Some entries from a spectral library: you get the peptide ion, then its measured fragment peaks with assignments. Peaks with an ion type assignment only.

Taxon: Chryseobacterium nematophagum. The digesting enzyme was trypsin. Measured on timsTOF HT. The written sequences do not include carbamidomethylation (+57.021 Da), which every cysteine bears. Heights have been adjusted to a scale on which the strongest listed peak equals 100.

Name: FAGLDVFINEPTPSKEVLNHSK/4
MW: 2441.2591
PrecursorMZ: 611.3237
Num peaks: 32
286.140 3 internal GLD
375.203 3 internal FIN
456.242 5 internal EVLN
485.252 4 y(4)+
486.239 7 b(5)-H2O+
504.243 15 b(5)+
560.812 3 y(10)-H2O++
561.306 3 y(10)-NH3++
575.320 9 a(6)+
585.303 5 b(6)-H2O+
598.334 3 y(5)+
603.312 25 b(6)+
697.401 4 y(6)+
724.370 6 y(13)-H2O++
724.887 14 y(13)-NH3++
732.381 8 b(7)-H2O+
750.381 36 b(7)+
781.400 16 y(14)-H2O++
826.441 7 y(7)+
838.440 5 y(15)-NH3++
863.462 3 b(8)+
920.489 9 y(16)++
1041.570 10 y(9)+
1138.623 76 y(10)+
1239.668 12 y(11)+
1318.706 17 y(12)-H2O+
1336.722 100 y(12)+
1465.775 11 y(13)+
1579.813 66 y(14)+
1692.887 26 y(15)+
1822.933 6 y(16)-NH3+
2054.040 6 y(18)+
Chance of being right: 99%